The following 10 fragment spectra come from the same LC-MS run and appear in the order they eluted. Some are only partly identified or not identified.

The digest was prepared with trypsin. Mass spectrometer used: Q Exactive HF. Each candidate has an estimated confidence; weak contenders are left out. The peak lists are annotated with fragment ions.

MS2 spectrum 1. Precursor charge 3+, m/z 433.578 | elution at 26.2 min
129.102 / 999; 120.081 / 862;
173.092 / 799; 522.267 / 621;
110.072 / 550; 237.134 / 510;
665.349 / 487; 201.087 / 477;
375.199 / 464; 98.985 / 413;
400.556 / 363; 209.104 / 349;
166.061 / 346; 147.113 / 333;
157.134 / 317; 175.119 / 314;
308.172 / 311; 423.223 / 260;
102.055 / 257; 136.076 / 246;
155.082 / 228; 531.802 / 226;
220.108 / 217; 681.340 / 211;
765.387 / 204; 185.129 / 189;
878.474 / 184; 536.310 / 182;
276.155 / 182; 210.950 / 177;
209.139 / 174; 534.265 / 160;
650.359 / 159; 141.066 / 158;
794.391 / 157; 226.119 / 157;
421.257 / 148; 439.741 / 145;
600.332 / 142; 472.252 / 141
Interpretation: no reliable match

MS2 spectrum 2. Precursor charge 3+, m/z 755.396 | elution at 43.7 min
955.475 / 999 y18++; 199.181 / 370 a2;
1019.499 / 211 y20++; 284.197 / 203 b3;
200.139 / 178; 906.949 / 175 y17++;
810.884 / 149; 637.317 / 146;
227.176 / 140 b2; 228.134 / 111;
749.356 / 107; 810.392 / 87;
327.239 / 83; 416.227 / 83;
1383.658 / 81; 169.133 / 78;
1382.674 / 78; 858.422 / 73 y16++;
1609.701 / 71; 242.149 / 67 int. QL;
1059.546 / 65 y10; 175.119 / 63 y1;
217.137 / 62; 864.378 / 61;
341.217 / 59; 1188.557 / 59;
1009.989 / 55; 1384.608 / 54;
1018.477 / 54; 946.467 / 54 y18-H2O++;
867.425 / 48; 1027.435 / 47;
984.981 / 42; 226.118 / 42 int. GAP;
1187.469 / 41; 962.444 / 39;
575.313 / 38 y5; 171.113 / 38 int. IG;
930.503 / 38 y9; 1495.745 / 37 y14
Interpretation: LIGAPPGYVGHE(+14.02)EGGQLTEAVR (less likely)

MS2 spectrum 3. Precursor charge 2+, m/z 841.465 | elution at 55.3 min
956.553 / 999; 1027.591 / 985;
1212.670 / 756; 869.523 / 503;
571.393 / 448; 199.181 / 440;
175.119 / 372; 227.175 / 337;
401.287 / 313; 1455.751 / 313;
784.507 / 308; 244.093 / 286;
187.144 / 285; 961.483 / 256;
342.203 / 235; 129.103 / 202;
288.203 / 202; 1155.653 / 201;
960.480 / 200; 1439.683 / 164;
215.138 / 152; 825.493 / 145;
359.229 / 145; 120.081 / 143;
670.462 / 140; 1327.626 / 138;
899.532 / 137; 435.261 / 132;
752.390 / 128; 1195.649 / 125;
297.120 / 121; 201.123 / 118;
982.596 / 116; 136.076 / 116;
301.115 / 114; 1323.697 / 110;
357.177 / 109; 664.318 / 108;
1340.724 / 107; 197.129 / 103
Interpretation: unidentified

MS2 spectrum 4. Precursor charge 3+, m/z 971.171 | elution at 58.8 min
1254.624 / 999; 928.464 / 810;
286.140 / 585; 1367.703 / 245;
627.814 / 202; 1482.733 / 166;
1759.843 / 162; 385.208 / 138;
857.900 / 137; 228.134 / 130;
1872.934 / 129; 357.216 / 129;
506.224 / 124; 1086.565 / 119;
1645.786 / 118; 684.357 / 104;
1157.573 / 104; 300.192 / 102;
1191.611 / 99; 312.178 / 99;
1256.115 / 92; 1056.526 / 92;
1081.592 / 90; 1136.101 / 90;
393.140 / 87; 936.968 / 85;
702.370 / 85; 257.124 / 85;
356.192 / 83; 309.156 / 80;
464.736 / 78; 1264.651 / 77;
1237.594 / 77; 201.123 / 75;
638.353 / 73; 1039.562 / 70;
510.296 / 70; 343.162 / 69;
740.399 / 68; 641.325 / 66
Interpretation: no peptide assigned

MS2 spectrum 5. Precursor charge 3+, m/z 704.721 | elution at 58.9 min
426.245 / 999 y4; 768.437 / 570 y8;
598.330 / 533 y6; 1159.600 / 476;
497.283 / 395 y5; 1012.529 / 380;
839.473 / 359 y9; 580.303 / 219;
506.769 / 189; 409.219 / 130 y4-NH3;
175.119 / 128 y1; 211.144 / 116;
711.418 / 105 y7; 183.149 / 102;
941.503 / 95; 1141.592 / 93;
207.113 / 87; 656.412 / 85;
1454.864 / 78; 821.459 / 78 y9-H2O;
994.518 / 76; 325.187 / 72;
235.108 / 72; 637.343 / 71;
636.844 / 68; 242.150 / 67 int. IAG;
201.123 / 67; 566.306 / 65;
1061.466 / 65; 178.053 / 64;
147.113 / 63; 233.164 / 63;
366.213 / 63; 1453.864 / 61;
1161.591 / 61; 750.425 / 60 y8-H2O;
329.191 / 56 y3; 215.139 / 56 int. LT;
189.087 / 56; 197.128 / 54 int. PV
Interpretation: ENGTDKPVVAFIAGLTAPPGR at M+2 (more likely than not); else EN(+0.98)GTDKPVVAFIAGLTAPPGR at M+1 (less likely)
Deamidation and a 13C precursor both add about 1 Da.

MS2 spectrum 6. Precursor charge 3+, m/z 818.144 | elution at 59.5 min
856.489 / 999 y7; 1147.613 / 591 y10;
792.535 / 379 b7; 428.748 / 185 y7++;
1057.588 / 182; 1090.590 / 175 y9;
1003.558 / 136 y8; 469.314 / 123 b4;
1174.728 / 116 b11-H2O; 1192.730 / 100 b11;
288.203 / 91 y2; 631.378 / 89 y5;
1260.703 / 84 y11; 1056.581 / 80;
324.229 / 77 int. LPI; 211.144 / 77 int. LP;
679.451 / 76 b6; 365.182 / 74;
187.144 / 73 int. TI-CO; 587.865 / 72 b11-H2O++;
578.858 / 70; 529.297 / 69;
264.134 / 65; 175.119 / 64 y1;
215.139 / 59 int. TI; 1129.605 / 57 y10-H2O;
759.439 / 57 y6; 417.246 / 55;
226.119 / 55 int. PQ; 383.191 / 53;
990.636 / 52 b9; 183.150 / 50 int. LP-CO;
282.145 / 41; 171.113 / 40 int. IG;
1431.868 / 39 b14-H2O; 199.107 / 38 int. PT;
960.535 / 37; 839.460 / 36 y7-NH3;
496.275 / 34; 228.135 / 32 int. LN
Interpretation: KLNLPILPTTTIGSFPQTVE(+14.02)LR (about even)

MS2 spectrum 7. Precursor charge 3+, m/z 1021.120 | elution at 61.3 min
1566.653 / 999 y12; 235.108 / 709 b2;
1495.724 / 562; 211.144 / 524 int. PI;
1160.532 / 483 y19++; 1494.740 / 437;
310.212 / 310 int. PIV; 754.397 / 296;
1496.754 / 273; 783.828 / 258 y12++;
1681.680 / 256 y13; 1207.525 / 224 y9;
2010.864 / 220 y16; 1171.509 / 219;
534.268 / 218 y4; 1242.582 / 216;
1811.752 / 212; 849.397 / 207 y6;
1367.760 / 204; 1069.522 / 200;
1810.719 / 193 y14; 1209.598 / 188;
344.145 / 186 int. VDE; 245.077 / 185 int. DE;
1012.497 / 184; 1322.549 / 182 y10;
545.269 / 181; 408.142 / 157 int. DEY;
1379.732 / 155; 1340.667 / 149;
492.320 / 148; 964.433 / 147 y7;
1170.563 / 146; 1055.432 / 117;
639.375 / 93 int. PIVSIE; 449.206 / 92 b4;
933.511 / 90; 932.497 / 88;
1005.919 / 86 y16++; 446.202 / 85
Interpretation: SFVDEYPIVSIEDPFDQDDWEHYSK at M+1 (almost certain)
Calculated mass: 3059.3349 Da
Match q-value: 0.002

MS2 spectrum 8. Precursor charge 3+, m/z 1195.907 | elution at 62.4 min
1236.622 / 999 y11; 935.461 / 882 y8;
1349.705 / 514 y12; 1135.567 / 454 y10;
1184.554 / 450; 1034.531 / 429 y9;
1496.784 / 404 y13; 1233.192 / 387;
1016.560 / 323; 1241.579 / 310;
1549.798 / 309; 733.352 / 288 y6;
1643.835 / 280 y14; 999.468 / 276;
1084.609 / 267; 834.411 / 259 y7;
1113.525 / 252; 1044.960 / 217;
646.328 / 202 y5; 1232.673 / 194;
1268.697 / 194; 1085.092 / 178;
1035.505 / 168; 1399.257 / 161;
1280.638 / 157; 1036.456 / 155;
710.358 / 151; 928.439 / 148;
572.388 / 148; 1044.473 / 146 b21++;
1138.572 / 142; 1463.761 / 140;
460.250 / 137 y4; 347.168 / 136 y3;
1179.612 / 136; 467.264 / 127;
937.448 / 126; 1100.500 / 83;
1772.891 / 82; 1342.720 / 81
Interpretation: HTGPGVLSMANSGEDTNGSQFFITTVTTSWLDGR at M+2 (about even); else HTGPGVLSMANSGEDTN(+0.98)GSQFFITTVTTSWLDGR at M+1 (less likely); else HTGPGVLSMANSGEDTNGSQ(+0.98)FFITTVTTSWLDGR at M+1 (less likely)
Deamidation and a 13C precursor both add about 1 Da.

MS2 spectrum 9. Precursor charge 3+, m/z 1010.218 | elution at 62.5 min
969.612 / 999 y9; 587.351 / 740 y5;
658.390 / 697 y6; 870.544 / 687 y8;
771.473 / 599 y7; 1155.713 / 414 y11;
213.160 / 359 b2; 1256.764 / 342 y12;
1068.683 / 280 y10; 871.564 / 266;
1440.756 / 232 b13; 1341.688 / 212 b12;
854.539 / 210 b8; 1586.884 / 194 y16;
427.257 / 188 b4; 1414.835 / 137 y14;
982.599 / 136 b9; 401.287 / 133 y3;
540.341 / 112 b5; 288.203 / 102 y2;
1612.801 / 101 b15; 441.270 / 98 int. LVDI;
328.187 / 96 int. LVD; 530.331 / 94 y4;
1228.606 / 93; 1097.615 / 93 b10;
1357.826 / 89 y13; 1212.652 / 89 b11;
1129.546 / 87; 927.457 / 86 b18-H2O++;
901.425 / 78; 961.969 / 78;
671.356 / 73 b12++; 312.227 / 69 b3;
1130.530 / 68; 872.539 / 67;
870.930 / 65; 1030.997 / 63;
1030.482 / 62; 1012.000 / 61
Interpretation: VLVDISKVQDDEVGDGTTSVVVLAGELLR at M+2 (almost certain)
Calculated mass: 3025.6183 Da
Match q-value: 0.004

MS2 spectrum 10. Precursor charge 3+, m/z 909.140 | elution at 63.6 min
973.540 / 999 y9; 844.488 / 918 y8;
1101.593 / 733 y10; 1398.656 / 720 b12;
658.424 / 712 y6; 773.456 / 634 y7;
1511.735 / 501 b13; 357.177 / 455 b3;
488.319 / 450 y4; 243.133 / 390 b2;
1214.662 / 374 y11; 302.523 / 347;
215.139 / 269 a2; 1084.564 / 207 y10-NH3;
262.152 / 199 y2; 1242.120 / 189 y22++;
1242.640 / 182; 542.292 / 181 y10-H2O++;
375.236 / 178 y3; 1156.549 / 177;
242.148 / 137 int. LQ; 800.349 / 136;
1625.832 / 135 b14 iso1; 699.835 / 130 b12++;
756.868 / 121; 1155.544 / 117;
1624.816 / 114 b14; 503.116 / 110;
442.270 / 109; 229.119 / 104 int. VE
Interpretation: IENVEGLTHFD(+14.02)EILQEADGIILSR (about even); else IENVEGLTHFDE(+14.02)ILQEADGIILSR (less likely); else IENVE(+14.02)GLTHFDEILQEADGIILSR (less likely)
These differ only in where the modification sits.